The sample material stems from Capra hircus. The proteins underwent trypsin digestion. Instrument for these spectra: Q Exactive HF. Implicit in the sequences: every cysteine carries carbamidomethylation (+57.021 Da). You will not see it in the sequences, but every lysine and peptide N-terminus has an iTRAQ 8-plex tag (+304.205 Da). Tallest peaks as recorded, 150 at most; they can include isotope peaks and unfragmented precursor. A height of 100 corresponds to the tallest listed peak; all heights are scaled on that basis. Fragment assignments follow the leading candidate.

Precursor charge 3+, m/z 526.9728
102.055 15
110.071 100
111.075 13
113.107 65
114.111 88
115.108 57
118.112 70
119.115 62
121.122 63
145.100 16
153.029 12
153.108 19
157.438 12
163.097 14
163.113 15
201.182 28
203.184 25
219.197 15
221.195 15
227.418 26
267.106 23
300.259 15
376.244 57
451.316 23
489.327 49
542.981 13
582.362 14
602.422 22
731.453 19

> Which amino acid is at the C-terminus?
That is lysine (K).

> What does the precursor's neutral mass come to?
It comes to 1577.897 Da, via (m/z − 1.00728) × 3.

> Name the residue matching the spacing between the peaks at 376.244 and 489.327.
The match is leucine or isoleucine (L/I): gap 113.083, residue mass 113.084.

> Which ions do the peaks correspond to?
y1+ +K: 451.32
y2+ +M: 582.36
b1+ +A: 376.24
b2+ +L: 489.33
b3+ +I: 602.42
b4+ +E: 731.45
int. EH: 267.11
imm(E): 102.06
imm(H): 110.07
reporter ion: 113.11
reporter ion: 114.11
reporter ion: 115.11
reporter ion: 118.11
reporter ion: 119.12
reporter ion: 121.12
imm(H) M+1: 111.08

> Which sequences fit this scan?
ALIEHEMK
Est. probability: 99%

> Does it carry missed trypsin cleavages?
None.